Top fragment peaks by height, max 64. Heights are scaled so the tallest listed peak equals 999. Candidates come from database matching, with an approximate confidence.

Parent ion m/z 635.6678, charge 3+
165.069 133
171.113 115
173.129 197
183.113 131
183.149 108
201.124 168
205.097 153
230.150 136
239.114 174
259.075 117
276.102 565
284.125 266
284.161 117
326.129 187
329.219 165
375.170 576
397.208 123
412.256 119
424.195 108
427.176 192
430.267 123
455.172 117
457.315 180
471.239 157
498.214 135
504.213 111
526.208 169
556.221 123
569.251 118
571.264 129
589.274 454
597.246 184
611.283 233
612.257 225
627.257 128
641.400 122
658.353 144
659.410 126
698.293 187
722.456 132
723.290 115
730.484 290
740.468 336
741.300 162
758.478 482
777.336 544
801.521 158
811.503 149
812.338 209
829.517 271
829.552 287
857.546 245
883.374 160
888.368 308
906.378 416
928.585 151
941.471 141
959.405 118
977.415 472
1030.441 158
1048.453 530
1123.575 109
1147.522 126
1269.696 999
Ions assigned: y5 at 589.274; y7 +GM at 777.336; y8 +E at 906.378; y9 +A at 977.415; y10 +A at 1048.453; y11 +V at 1147.522; b2 +KT at 230.150; b3 +V at 329.219; b4 +K at 457.315; b6 +TT at 659.410; b7 +V at 758.478; b8 +V at 857.546; b9 +A at 928.585; y5-H2O at 571.264; y8-H2O at 888.368; y9-H2O at 959.405; y10-H2O at 1030.441; b6-H2O at 641.400; b7-H2O at 740.468; a7 at 730.484; a8 at 829.552; int GMH at 326.129; int HTGQ at 424.195; int GMHT at 427.176; int TVKT at 430.267; int EGMH at 455.172
Sequences that fit:
- KTVKTTVVAAEGMHTGQF (very strong)
Mods: none | Molecular formula: C83H137N23O26S | Calculated mass: 1903.9826 Da | Precursor error: -0.5 ppm | Matched intensity: 46% | Cleavages seen: 10 of 17 | Measured neutral mass: 1903.982 Da | Stretches of unproven order: K1-T2, G12-M13, H14-F18

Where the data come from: The sample was prepared from Caenorhabditis elegans. Recorded for this sample: strain: syp-4::ha(ie29); gfp::cosa-1(meIs8); genotype: HA-tagged SYP-4, GFP-tagged COSA-1; material: meiotic nuclei from germline; time: young adult (48 hours after L1); medium: peptone-enriched nematode growth medium with E. coli OP50; treatment: bait: anti-HA antibody (SYP-4::HA); extract: anti-HA immunoprecipitation, in-gel digestion. Protein cleavage by chymotrypsin.